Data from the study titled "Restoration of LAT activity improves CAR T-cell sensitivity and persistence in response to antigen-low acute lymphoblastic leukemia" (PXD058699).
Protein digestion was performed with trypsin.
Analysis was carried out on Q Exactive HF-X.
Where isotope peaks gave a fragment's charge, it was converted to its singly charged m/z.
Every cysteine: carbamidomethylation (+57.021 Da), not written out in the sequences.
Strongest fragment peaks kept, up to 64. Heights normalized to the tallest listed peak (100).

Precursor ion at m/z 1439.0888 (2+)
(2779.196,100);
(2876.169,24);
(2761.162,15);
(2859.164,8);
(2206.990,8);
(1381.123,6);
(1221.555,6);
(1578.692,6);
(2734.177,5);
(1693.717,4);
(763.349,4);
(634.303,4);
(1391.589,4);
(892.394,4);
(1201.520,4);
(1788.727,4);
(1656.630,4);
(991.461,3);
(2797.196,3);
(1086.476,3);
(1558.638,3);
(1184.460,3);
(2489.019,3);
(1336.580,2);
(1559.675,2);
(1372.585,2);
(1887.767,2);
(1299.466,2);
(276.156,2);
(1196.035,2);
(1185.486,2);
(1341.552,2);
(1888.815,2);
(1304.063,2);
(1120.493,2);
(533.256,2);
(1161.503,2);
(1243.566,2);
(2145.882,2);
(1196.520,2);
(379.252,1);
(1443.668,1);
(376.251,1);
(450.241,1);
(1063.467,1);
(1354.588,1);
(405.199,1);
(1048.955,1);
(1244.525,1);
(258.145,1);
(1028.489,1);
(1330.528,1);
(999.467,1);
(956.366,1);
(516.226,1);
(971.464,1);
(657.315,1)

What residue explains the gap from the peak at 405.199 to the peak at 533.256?
The interval measures 128.057 and matches glutamine (Q), residue mass 128.059.

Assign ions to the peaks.
y2-H2O+ = 258.145, y2+ = 276.156, y3+ = 405.199, y4-NH3+ = 516.226, y4+ = 533.256, y5+ = 634.303, y6+ = 763.349, y7+ = 892.394, y8+ = 991.461, b10-H3PO4+ = 1086.476, y9+ = 1120.493, y19++ = 1161.503, b10+ = 1184.460, y20-H3PO4++ = 1196.035, b11-H3PO4+ = 1201.520, y10+ = 1221.555, b11+ = 1299.466, y22-H3PO4++ = 1304.063, b12-H3PO4+ = 1330.528, y11+ = 1336.580, b14-H3PO4+ = 1558.638, y13+ = 1578.692, b14+ = 1656.630, y14+ = 1693.717, b16-H3PO4+ = 1788.727, b19-H3PO4+ = 2145.882, y18+ = 2206.990, y20+ = 2489.019

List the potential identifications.
TATDS(+79.97)DERIDDEIDTEVEETQEEK [high]; else TAT(+79.97)DSDERIDDEIDTEVEETQEEK [very low]
Localization is not certain.

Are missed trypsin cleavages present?
Count: 1. Location: after R8.

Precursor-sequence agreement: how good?
The calculated m/z is 1439.0877, so the error is +0.8 ppm.